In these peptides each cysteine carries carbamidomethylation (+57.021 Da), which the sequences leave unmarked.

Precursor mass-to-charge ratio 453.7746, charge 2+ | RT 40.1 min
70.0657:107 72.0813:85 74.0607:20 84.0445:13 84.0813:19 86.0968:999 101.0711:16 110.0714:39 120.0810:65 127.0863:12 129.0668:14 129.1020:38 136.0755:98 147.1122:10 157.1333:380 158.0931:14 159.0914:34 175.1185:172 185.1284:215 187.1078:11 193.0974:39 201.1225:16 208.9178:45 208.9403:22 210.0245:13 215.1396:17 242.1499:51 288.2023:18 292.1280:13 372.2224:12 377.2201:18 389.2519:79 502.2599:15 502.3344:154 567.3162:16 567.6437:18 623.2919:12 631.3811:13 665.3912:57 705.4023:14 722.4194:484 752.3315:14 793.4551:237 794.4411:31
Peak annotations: 175.1185 = y1; 288.2023 = y2; 389.2519 = y3; 502.3344 = y4; 665.3912 = y5; 722.4194 = y6; 793.4551 = y7; 185.1284 = b2; 242.1499 = b3; 158.0931 = y1-NH3; 372.2224 = y3-NH3; 157.1333 = a2; 101.0711 = internal AG-CO; 129.0668 = internal AG; 215.1396 = internal LT; 292.1280 = internal AGY; 74.0607 = imm T; 86.0968 = imm L/I; 136.0755 = imm Y
Call: LAGYLTLR, confident, 99%
Molecular formula: C42H71N11O11; Calculated monoisotopic mass: 905.5335 Da; Mass error: +1.3 ppm; Share of listed intensity explained: 81%; Bond coverage: 7 of 7; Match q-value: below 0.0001; Protein's organism: Amycolatopsis mediterranei; Observed mass: 905.535 Da

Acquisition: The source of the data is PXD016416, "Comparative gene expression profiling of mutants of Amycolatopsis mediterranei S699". The specimen is from Amycolatopsis mediterranei S699. Cells lysed in SDS/DTT buffer with heat-freeze cycles and bead beating, acetone/TCA precipitation, trypsin digestion (in-solution or in-gel), nanoLC C18 reversed-phase with data-dependent MS/MS on an Orbitrap. The proteins had been digested by trypsin. Spectrometer: Q Exactive.